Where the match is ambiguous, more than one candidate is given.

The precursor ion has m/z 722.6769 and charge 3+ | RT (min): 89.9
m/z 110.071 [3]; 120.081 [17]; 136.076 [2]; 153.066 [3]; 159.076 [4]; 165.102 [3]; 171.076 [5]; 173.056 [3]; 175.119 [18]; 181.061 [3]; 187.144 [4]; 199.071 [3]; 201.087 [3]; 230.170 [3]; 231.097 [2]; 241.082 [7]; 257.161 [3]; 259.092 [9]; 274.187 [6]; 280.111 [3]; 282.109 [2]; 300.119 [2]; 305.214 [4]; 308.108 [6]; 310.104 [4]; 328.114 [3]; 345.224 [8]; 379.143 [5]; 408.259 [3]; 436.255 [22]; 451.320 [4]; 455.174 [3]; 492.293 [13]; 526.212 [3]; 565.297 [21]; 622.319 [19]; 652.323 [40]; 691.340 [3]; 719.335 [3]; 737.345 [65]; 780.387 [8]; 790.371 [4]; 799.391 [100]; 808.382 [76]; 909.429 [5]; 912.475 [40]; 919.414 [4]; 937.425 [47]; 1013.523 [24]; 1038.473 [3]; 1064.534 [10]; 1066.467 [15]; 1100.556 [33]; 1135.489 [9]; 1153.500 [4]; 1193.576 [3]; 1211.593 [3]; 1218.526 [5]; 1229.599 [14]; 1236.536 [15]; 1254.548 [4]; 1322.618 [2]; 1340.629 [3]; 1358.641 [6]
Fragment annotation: 120.08: immonium F, 173.06: int. GN(+0.98), 175.12: y(1), 201.09: int. AE, 231.10: int. EE-CO, 241.08: int. EE-H2O, 257.16: y(2)-NH3, 259.09: int. EE, 274.19: y(2), 280.11: int. FC(+57.02)-CO, 305.21: whole tag, 308.11: int. FC(+57.02), 345.22: y(3), 379.14: int. C(+57.02)FA, 408.26: a(1), 436.26: b(1), 455.17: int. FC(+57.02)F, 492.29: y(4), 526.21: int. FC(+57.02)FA, 565.30: b(2), 622.32: b(3), 652.32: y(5), 719.34: b(4)-H2O, 737.35: b(4), 780.39: a(5), 790.37: b(5)-H2O, 799.39: y(6), 808.38: b(5), 909.43: a(6), 912.48: y(7), 919.41: b(6)-H2O, 937.43: b(6), 1013.52: y(8), 1038.47: a(7), 1066.47: b(7), 1100.56: y(9), 1135.49: b(8)-H2O, 1153.50: b(8), 1211.59: y(10)-H2O, 1229.60: y(10), 1236.54: b(9)-H2O, 1254.55: b(9), 1340.63: y(11)-H2O, 1358.64: y(11)
Ranking:
1. (+304.21)-MEGN(+0.98)AEESTLFC(+57.02)FAVR | confident, 99%
Elemental formula: C87[13C]7H145N21[15N]2O31S2
Intensity explained: 91%
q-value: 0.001
Precursor neutral mass: 2165.009 Da

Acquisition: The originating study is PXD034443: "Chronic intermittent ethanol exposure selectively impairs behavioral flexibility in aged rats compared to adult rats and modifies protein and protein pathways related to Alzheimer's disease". Origin (species): Rattus norvegicus. Digestion of the proteins employed trypsin. For these measurements the instrument was Q Exactive HF.